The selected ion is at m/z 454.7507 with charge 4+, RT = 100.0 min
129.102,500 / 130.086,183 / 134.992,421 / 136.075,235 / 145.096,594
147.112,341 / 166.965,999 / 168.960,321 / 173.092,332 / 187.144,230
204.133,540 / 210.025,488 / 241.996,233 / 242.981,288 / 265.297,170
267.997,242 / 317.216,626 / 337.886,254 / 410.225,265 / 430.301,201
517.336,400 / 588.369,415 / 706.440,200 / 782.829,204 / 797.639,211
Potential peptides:
1) TAFMHNKPSTLASLLGK	probable
PTMs: none
Chemical formula: C81H134N22O23S
Calculated monoisotopic mass: 1814.9713 Da
Precursor mass error: +1.3 ppm
Matched intensity: 46%
Cleavages seen: 7 of 16
Measured neutral mass: 1814.974 Da
Annotated peaks:
129.102,y1-H2O
130.086,y1-NH3
145.096,a2
147.112,y1
173.092,b2
204.133,y2
317.216,y3
430.301,y4
517.336,y5
588.369,y6

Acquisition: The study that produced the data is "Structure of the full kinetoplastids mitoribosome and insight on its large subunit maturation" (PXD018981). The study covers Leishmania tarentolae and Trypanosoma cruzi cruzi. Protease used: trypsin. Note that the instrument was Q Exactive.